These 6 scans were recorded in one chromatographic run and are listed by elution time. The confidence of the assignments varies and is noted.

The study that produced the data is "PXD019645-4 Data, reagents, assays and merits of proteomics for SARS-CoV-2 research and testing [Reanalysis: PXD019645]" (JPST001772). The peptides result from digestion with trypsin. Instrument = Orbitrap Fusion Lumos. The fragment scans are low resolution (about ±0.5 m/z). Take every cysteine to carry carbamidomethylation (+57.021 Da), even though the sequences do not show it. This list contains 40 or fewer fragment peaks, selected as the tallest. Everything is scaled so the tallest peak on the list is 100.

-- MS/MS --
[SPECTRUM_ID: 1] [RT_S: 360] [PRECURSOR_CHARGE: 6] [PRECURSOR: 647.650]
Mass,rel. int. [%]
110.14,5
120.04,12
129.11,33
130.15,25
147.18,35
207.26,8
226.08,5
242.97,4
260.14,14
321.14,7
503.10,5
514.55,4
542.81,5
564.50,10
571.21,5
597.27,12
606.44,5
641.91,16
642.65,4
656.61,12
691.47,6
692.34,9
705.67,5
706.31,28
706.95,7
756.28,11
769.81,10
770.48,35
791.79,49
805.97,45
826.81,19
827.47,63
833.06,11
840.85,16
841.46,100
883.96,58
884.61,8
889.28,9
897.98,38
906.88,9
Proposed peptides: not identified
Measured neutral mass: 3879.856 Da

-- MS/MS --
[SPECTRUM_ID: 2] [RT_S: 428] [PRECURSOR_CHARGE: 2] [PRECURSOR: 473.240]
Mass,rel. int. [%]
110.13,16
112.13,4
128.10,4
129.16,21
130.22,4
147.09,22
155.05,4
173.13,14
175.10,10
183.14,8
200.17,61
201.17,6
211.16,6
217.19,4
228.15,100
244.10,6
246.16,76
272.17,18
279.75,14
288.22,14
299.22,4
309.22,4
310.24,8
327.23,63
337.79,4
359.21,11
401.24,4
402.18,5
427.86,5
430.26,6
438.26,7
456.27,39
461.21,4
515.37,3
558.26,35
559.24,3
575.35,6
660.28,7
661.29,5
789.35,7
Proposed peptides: no peptide assigned
Measured neutral mass: 944.465 Da

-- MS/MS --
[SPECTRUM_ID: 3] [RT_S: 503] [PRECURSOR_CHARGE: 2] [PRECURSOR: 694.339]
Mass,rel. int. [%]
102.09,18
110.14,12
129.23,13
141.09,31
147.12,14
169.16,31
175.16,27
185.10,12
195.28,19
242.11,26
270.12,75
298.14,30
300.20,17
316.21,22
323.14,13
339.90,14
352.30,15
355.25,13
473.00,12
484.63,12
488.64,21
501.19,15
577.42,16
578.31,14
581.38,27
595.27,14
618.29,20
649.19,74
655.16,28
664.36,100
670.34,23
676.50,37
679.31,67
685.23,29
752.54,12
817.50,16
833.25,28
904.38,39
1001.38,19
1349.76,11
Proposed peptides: unknown
Measured neutral mass: 1386.663 Da

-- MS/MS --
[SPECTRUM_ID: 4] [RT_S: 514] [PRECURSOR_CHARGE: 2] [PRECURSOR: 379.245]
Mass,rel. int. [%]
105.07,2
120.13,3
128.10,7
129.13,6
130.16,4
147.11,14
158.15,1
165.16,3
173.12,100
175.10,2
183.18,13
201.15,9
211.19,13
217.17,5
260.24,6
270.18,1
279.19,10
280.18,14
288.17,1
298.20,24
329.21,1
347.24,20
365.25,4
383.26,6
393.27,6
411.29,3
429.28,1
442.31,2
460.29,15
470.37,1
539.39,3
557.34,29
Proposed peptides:
1. SIPLSIK (55%)
2. SLPLSLK (15%)
I/L variants: identical fragment masses.
Measured neutral mass: 756.475 Da
Fragment annotation (top candidate):
147.11,y1
260.24,y2
347.24,y3
460.29,y4
557.34,y5
279.19,y5++
201.15,b2
298.20,b3
411.29,b4
539.39,y5-H2O
183.18,b2-H2O
280.18,b3-H2O
393.27,b4-H2O
173.12,a2
270.18,a3
383.26,a4

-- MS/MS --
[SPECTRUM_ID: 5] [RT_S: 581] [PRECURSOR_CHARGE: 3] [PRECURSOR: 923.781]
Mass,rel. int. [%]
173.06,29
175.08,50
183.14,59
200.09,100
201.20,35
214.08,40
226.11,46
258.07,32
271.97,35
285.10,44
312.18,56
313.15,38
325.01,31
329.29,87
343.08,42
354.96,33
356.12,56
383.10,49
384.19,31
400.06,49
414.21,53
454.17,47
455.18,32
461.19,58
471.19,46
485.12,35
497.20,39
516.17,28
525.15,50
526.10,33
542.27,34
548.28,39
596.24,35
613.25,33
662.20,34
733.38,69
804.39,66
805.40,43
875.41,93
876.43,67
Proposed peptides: no confident match
Measured neutral mass: 2768.321 Da

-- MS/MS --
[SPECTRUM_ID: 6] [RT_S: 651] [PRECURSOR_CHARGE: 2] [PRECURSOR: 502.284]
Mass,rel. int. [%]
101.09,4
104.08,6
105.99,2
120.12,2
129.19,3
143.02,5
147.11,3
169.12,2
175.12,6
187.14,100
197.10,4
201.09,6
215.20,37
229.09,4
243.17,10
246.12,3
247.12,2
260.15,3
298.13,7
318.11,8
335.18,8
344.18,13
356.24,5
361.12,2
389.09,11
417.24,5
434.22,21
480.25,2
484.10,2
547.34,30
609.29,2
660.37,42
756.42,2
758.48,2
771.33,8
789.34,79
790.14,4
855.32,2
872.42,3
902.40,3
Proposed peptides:
1. TLELLVCR (99%)
Share of listed intensity explained: 78%
Measured neutral mass: 1002.553 Da
Fragment annotation:
175.12,y1
335.18,y2
434.22,y3
547.34,y4
660.37,y5
789.34,y6
215.20,b2
344.18,b3
318.11,y2-NH3
417.24,y3-NH3
771.33,y6-H2O
197.10,b2-H2O
187.14,a2